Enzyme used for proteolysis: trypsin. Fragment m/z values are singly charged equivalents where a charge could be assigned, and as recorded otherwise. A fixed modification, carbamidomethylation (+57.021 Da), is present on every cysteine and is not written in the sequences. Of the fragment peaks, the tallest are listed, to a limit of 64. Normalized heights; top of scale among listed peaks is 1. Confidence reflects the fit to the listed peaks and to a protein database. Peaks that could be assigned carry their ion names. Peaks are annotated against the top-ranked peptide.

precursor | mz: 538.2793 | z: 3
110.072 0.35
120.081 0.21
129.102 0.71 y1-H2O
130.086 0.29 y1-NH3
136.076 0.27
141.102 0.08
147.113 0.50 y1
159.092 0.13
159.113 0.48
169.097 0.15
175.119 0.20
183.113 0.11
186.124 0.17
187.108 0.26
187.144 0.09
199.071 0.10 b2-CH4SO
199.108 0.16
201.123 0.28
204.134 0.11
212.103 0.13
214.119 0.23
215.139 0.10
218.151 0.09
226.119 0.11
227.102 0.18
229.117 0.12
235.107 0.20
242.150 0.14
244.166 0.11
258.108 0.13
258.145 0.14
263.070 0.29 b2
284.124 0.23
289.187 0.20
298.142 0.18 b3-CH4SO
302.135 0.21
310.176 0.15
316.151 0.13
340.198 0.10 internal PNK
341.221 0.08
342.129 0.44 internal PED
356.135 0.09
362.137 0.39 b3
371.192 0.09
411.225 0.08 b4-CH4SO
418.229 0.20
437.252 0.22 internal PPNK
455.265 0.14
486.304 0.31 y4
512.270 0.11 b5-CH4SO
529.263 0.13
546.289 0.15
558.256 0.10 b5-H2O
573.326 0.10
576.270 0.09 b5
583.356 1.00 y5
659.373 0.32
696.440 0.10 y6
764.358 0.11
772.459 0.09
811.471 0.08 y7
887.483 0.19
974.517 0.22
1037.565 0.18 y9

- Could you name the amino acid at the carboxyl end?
  It is lysine (K).

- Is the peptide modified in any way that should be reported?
  Yes, the peptide is modified: oxidation on M1.

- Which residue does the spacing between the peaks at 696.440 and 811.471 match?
  The step is 115.031; aspartate (D) has residue mass 115.027 and matches it.

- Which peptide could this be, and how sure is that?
  M(ox)DVLTPEDLPPNKK
Match confidence: very strong